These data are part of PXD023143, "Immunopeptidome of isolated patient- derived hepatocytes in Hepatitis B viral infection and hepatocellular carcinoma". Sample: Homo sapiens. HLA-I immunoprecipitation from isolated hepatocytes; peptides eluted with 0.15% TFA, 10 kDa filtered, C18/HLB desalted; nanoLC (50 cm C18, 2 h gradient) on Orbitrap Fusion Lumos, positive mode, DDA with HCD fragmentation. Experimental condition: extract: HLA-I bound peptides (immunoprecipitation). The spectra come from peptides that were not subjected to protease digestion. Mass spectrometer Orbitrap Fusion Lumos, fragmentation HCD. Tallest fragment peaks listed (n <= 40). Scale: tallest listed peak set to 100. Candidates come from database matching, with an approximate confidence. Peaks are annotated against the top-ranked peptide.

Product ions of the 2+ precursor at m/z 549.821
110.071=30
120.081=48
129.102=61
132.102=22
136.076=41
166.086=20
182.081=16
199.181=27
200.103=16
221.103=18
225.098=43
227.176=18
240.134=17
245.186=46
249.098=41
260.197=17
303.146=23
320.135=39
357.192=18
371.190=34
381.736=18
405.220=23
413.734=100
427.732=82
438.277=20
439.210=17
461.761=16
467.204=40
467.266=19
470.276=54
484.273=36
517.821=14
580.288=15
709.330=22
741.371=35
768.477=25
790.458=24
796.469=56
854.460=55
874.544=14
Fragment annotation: {"y1": 132.102, "y2": 245.186, "y7": 874.544, "b2": 225.098, "b6": 741.371, "b6(2+)": 371.190, "b7": 854.460, "b7(2+)": 427.732, "b8(2+)": 484.273, "y2-H2O": 227.176, "b7-CH4SO": 790.458, "p-CH4SO(2+)": 517.821, "immonium H": 110.071}
Ranking:
1. SHM[Oxidation]KQLLLI (confident)
Elemental formula: C49H87N13O13S
Theoretical neutral mass: 1097.6267 Da
Explained intensity: 35%
Bond coverage: 4 of 8
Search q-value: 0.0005
From protein: Nuclear receptor-binding factor 2 (NRBF2, Q96F24)
Measured neutral mass: 1097.627 Da